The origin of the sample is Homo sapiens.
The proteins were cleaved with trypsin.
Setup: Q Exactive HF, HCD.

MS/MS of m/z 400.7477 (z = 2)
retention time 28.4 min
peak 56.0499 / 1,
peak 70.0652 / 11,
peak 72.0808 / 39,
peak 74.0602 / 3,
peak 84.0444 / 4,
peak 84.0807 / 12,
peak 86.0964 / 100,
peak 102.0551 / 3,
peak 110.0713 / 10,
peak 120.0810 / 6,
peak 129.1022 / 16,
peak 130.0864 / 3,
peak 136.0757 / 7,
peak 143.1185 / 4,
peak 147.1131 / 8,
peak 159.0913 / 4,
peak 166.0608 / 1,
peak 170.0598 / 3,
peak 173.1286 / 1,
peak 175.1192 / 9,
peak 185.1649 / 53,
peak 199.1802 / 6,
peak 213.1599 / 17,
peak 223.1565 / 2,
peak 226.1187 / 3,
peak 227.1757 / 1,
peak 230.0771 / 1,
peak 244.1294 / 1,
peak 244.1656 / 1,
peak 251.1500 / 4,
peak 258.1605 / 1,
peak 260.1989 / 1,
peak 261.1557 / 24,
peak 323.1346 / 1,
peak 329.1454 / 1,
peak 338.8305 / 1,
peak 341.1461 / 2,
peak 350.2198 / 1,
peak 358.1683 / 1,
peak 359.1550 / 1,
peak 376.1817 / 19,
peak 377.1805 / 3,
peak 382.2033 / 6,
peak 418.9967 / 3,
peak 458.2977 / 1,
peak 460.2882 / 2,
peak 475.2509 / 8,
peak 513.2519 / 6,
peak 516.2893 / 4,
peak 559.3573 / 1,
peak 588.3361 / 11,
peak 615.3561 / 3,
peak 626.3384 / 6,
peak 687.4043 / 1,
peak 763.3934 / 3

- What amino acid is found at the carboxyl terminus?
  Lysine, symbol K.

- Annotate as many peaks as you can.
  147.1131	y1 +K
261.1557	y2 +N
376.1817	y3 +D
475.2509	y4 +V
588.3361	y5 +L
687.4043	y6 +V
213.1599	b2 +IV
129.1022	y1-H2O
130.0864	y1-NH3
244.1294	y2-NH3
358.1683	y3-H2O
359.1550	y3-NH3
185.1649	a2
230.0771	internal DN
329.1454	internal VDN
72.0808	imm V
84.0807	imm K-NH3
86.0964	imm L/I

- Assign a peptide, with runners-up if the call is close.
  IVLVDNK
Match probability: 99%

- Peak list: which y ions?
  y1, y2, y3, y4, y5 and y6.

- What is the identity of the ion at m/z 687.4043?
  That's y6 at m/z 687.4043, in other words the last 6 residues (VLVDNK), charge 1+.

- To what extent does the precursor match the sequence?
  Expected m/z 400.7475; deviation +0.6 ppm.

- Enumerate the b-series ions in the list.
  b2.